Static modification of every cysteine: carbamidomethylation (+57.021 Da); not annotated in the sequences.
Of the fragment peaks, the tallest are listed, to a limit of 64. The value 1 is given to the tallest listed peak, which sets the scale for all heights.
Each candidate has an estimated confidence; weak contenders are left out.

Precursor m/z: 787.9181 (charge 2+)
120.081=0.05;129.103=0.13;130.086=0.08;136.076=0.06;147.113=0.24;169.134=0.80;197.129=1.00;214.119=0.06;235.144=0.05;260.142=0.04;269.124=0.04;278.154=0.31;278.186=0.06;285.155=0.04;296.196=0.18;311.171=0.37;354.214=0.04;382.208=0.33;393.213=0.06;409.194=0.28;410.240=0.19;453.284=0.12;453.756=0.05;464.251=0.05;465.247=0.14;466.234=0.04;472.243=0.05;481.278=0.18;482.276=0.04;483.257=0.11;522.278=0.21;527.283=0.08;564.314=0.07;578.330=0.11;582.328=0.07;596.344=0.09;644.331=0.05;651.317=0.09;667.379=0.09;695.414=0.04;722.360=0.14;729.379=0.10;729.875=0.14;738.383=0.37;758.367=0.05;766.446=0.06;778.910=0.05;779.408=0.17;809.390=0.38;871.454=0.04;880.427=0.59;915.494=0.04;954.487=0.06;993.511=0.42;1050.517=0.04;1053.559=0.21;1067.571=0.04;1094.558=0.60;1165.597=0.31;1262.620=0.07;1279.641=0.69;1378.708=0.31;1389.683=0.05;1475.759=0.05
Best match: VPVNATLASAEIMMK, probability 0.99
Monoisotopic mass: 1573.8208 Da | Error: +0.5 ppm | Intensity explained: 89% | Bond coverage: 14 of 14 | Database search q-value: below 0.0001 | Protein: Deoxyribose-phosphate aldolase (deoC, Q7N932) | Position in protein: 173-187 | Taxon: Photorhabdus laumondii | Neutral mass: 1573.822 Da
What each peak is: y(1)-H2O 129.10, y(1)-NH3 130.09, y(1) 147.11, a(2) 169.13, b(2) 197.13, int. VN 214.12, y(2)-H2O 260.14, y(2) 278.15, b(3)-H2O 278.19, int. VNA 285.16, b(3) 296.20, int. PVN 311.17, int. PVNA 382.21, b(4)-NH3 393.21, y(3) 409.19, b(4) 410.24, a(5) 453.28, b(5)-NH3 464.25, b(5) 481.28, b(5) isotope 482.28, int. PVNAT 483.26, y(4) 522.28, b(6)-H2O 564.31, b(6) 582.33, int. PVNATL 596.34, y(5) 651.32, b(7) 695.41, y(6) 722.36, y(14)-H2O++ 729.38, y(14)-NH3++ 729.88, y(14)++ 738.38, b(8) 766.45, precursor-H2O++ 778.91, precursor-NH3++ 779.41, y(7) 809.39, y(8) 880.43, y(9) 993.51, b(11) 1053.56, y(10) 1094.56, y(11) 1165.60, y(12)-NH3 1262.62, y(12) 1279.64, y(13) 1378.71, y(14) 1475.76

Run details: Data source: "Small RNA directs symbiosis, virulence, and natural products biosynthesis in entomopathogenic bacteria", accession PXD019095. Organism: Photorhabdus laumondii. For digestion, trypsin was used. Data acquired on Q Exactive.